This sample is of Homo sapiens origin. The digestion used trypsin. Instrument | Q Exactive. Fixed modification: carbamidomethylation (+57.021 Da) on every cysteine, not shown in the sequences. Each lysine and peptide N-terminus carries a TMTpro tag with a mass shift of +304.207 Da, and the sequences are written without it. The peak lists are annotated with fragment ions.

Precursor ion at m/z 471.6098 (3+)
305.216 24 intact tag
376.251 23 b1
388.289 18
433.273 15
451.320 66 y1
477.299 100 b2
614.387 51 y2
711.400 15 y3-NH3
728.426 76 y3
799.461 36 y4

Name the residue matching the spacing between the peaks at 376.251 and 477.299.
The separation is 101.048, consistent with threonine (T) at residue mass 101.048.

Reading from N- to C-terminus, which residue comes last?
Lysine, K.

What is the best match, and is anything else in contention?
ATHANYK
ID confidence: 99%

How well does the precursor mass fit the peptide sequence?
Compared with the calculated m/z (471.6096), the error amounts to +0.5 ppm.

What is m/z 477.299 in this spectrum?
m/z 477.299 is due to b2, that is, the first 2 residues (AT), charge 1+.

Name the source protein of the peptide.
Huntingtin (HTT, P42858), residues 1245 to 1251.